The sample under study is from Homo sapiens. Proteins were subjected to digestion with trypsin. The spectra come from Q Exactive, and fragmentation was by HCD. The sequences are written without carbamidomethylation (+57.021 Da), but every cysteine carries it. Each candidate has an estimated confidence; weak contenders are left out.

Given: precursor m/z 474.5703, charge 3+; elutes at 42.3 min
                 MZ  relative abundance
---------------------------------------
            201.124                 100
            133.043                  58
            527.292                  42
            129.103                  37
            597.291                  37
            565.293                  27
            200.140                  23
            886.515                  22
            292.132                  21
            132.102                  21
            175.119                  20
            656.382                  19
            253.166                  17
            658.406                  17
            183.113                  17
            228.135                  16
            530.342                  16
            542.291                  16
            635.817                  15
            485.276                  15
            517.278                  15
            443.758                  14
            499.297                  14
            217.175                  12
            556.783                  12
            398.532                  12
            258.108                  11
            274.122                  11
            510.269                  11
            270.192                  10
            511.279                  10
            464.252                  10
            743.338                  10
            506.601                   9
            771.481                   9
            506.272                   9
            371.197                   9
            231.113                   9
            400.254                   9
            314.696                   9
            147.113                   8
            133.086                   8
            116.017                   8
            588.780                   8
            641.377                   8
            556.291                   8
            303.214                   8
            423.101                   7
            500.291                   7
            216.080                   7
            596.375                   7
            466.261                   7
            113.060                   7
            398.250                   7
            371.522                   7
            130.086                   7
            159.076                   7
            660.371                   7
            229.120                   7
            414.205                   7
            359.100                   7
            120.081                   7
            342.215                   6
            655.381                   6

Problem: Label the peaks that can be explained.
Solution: 175.119 y1+ | 303.214 y2+ | 530.342 y4+ | 658.406 y5+ | 771.481 y6+ | 886.515 y7+ | 443.758 y7++ | 517.278 y8++ | 597.291 y9++ | 398.532 y9+++ | 229.120 b2+ | 200.140 y3-NH3++ | 641.377 y5-NH3+ | 485.276 y8-CH4SO++ | 565.293 y9-CH4SO++ | 588.780 y9-NH3++ | 201.124 a2+ | 423.101 internal-CM(ox)D | 133.043 imm(C(cam))

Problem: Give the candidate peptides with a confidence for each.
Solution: DLCM(ox)DLQNLKR
Posterior probability: 0.99
Alternative assignments: none close